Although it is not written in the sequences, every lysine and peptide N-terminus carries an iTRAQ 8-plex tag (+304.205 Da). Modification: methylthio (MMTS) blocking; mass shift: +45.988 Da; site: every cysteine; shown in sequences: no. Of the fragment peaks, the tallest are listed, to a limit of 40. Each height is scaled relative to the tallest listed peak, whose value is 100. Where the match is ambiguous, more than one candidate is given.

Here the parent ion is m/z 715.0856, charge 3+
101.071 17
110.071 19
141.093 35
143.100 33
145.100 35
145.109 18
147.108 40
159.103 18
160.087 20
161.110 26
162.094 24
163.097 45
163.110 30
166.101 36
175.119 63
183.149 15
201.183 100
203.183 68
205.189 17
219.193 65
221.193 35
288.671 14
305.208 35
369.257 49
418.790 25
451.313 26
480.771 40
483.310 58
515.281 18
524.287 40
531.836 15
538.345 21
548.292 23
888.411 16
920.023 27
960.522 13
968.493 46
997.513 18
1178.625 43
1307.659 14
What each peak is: 175.119 = y1 | 483.310 = b3++ | 369.257 = b1++ | 968.493 = y5 | 1178.625 = y7 | 305.208 = tag ion | 418.790 = b2++ | 531.836 = b4++ | 1307.659 = y8
Likeliest peptide: KVEPLPCKDR
Assignment confidence: secure
PTMs: only the fixed ones
Theoretical neutral mass: 2142.2421 Da
Share of listed intensity explained: 27%
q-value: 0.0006
Precursor neutral mass: 2142.235 Da

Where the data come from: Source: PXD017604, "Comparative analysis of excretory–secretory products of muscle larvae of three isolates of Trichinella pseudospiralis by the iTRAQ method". The sample is from Trichinella pseudospiralis. The sample: material: excretory-secretory products of muscle larvae; time: muscle larva stage; isolates mixed: USA, Australia, Russia (2 channels each). Protein cleavage by trypsin. Acquisition was done on Q Exactive.